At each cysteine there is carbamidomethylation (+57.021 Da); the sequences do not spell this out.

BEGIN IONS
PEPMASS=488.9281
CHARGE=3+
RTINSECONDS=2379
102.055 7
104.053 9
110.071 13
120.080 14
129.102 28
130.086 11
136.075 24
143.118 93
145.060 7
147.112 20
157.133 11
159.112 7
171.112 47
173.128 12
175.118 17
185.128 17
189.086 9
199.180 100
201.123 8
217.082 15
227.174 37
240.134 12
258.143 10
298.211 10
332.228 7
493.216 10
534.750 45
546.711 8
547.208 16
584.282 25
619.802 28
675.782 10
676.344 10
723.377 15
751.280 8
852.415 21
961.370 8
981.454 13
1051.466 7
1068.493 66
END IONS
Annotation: 147.112 is y1 +K; 332.228 is y3 +GK; 723.377 is y6 +NNY; 852.415 is y7 +E; 981.454 is y8 +E; 1068.493 is y9 +S; 534.750 is y9^2; 584.282 is y10^2 +V; 619.802 is y11^2 +A; 676.344 is y12^2 +L; 227.174 is b2 +LL; 298.211 is b3 +A; 129.102 is y1-H2O; 130.086 is y1-NH3; 1051.466 is y9-NH3; 199.180 is a2; 143.118 is internal AV-CO; 157.133 is internal LA-CO; 171.112 is internal AV; 185.128 is internal LA; 189.086 is internal SE-CO; 217.082 is internal SE; 240.134 is internal AVS-H2O; 258.143 is internal AVS; 102.055 is E immonium; 136.075 is Y immonium
Peptide: LLAVSEENNYGKK
Reliability: firm
Other candidates: -
Chemical formula: C64H105N17O22; Monoisotopic mass: 1463.7620 Da; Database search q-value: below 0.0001; Residues the ladder does not order: N8-Y10, G11-K12

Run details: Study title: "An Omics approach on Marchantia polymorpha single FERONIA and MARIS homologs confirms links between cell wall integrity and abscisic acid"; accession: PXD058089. Derived from Marchantia polymorpha. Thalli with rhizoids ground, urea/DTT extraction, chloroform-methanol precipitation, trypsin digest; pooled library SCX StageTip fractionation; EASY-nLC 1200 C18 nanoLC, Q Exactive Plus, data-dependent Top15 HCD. Experimental condition: run type: fraction series; material: thallus with rhizoids; pooled conditions: Tak-1, Tak-2, Mpfer-1, Mpmri-1; extract: strong cation exchange fractionation; fraction: SCX fraction 8. Proteolysis: trypsin. Acquired on Q Exactive Plus with HCD.